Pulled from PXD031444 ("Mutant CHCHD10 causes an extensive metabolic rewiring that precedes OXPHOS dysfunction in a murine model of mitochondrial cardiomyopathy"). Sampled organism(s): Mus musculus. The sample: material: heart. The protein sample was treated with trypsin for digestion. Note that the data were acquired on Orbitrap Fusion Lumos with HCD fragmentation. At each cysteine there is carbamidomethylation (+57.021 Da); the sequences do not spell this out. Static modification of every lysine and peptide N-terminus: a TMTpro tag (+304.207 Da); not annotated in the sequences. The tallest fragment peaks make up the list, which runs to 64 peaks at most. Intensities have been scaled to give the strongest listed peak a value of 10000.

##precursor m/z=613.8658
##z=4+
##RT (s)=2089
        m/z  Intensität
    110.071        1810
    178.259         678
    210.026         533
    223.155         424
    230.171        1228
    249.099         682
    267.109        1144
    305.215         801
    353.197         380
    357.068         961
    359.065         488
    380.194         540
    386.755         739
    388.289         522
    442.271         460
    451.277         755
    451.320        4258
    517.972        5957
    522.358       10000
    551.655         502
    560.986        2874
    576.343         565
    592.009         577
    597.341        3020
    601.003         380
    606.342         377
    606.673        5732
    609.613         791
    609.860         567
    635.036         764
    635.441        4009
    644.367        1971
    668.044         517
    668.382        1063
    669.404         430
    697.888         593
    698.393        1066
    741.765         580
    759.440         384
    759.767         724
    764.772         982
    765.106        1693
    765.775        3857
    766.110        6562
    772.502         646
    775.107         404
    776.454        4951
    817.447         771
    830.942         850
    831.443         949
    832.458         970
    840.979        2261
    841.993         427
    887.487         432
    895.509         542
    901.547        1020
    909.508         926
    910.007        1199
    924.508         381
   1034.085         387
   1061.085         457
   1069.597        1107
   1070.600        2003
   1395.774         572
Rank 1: RDESLKVDEHLAK
Estimated confidence: 0.99
Elemental formula: C89[13C]21H185N23[15N]6O32; Cleavages seen: 8 of 12; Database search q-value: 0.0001; Order taken from the database: R1-D2, S4-K6, V7-D8
Fragment assignments:
110.071 H immonium
249.099 internal EH-H2O
267.109 internal EH
305.215 cleaved tag
353.197 b3++
380.194 internal EHL
386.755 y4++
442.271 y5-H2O++
451.277 y5++
451.320 y1
517.972 b8+++
522.358 y2
560.986 b9+++
576.343 b2
606.673 b10+++
609.613 precursor-NH3++++
609.860 precursor-NH3++++ iso1
635.441 y3
644.367 b11+++
668.044 b12+++
668.382 b12+++ iso1
669.404 b6++
772.502 y4
776.454 b8++
832.458 b9-NH3++
840.979 b9++
887.487 b5-H2O
901.547 y5
909.508 b10++
910.007 b10++ iso1